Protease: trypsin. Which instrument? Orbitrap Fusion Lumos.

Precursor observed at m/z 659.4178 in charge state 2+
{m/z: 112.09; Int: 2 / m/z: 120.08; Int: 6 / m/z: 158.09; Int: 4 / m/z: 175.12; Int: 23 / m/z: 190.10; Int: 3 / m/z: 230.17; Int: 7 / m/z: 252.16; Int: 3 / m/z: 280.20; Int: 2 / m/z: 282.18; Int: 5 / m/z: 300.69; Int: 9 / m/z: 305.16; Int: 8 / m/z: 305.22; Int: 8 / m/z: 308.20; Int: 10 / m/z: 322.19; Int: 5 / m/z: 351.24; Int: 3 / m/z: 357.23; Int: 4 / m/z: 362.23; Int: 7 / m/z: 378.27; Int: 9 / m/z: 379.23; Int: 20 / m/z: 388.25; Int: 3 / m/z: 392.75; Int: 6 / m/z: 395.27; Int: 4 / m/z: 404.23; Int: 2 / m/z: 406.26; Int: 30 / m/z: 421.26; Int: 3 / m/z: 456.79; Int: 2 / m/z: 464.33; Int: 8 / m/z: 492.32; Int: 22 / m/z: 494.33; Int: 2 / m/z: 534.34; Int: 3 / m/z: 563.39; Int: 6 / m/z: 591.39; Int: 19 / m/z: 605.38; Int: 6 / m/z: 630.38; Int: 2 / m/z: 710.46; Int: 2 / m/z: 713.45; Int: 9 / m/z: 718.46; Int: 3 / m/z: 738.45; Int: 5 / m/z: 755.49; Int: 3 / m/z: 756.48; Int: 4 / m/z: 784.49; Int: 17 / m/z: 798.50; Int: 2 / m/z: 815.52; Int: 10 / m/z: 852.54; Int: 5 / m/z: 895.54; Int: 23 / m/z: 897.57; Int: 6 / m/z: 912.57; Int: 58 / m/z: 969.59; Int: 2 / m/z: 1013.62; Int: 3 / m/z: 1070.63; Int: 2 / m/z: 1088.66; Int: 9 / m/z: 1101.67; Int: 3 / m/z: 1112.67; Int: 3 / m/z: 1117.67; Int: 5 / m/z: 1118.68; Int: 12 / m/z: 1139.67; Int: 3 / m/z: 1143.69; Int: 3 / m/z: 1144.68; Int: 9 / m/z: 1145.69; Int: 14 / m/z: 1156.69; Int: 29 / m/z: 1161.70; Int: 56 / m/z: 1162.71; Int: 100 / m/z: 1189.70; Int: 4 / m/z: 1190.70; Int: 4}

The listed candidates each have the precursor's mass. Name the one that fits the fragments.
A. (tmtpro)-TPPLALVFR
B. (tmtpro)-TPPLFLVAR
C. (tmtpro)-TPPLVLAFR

A, that is, (tmtpro)-TPPLALVFR.

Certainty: 0.99
Ion assignments: y8 912.57, b1 406.26, y8-NH3 895.54, y1 175.12, PPLAL internal 492.32, PPLA internal 379.23, PPLALV internal 591.39, b5 784.49, PPL internal 308.20, y7 815.52, a1 378.27, b4 713.45, whole tag 305.22, y2-NH3 305.16, imm(F) 120.08, b6 897.57, y5 605.38, y2 322.19, PLA internal 282.18, y1-NH3 158.09, PLAL internal 395.27, y4 534.34, y6 718.46, y3 421.26, PLALV internal 494.33, y8^2+ 456.79, y3-NH3 404.23, y7-NH3 798.50, imm(R-NH3) 112.09